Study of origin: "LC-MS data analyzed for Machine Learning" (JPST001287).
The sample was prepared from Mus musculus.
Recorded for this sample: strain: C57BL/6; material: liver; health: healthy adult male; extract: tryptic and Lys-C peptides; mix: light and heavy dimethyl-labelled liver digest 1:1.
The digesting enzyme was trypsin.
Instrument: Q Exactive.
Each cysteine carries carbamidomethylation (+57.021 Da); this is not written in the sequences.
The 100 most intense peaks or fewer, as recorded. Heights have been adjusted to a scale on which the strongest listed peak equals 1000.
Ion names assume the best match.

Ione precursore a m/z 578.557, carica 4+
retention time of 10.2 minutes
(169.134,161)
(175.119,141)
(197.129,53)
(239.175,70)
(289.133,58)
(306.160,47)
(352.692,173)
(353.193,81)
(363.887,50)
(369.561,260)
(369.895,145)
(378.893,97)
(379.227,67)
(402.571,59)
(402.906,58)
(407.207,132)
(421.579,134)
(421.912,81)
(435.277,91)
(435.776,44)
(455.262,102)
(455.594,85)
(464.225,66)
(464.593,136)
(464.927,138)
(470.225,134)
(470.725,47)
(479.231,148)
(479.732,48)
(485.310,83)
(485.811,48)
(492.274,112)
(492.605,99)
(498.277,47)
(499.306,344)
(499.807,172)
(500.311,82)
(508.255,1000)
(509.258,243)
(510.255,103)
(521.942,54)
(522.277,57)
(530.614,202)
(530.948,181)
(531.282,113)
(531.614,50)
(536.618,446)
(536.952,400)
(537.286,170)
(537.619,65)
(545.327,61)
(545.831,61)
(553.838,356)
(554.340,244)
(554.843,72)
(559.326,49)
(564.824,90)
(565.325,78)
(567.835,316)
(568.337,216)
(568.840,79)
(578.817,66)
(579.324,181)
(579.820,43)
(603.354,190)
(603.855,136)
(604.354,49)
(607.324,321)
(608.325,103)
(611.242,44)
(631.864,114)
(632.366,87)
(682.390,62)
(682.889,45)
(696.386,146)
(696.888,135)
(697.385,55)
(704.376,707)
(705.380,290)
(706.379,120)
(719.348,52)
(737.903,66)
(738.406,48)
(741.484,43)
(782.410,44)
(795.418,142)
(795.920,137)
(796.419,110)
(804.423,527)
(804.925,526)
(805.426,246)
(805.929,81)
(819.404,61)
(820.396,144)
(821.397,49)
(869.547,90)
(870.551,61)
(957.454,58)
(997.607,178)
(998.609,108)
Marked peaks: y1 +R (175.119) | y2 +M (306.160) | y3 +T (407.207) | y4 +T (508.255) | y5 +V (607.324) | y6 +P (704.376) | y6++ (352.692) | y7 +D (819.404) | b6 (741.484) | b7 +Q (869.547) | b7++ (435.277) | b8 +Q (997.607) | b8++ (499.306) | b9++ +H (567.835) | b9+++ (378.893) | b10++ +A (603.354) | b10+++ (402.571) | b11++ +G (631.864) | b11+++ (421.579) | b12++ +E (696.386) | b12+++ (464.593) | b13+++ +T (498.277) | b14++ +D (804.423) | b14+++ (536.618) | y2-NH3 (289.133) | b2-NH3 (239.175) | b9-NH3++ (559.326) | b13-H2O++ (737.903) | b14-H2O++ (795.418) | internal PV-CO (169.134) | internal PV (197.129) | internal K(+28.03)TVQ (485.310) | y6++ iso1 (353.193) | b9+++ iso1 (379.227) | b10+++ iso1 (402.906) | b11+++ iso1 (421.912) | b7++ iso1 (435.776) | b12+++ iso1 (464.927) | b8++ iso1 (499.807) | b8++ iso2 (500.311) | y4 iso1 (509.258) | b14+++ iso1 (536.952) | b14+++ iso2 (537.286) | b14+++ iso3 (537.619) | b9++ iso1 (568.337) | b9++ iso2 (568.840) | b10++ iso1 (603.855) | b10++ iso2 (604.354) | y5 iso1 (608.325) | b11++ iso1 (632.366) | b12++ iso1 (696.888) | b12++ iso2 (697.385) | y6 iso1 (705.380) | y6 iso2 (706.379) | b13-H2O++ iso1 (738.406) | b14-H2O++ iso1 (795.920) | b14-H2O++ iso2 (796.419) | b14++ iso1 (804.925) | b14++ iso2 (805.426) | b14++ iso3 (805.929) | b7 iso1 (870.551) | b8 iso1 (998.609)
Putative peptide: VK(+28.03)EK(+28.03)TVQQHAGETDPVTTMR, probability 85%
Modified residues: dimethylation on K2 and dimethylation on K4; Calculated monoisotopic mass: 2310.2002 Da; Intensity explained: 73%; Backbone bonds with an ion: 14 of 19; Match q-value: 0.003; From protein: Hydroxyacylglutathione hydrolase, mitochondrial (Hagh, Q99KB8); Taxon: Mus musculus; Neutral mass: 2310.199 Da; Order not shown by the fragments: V1-V6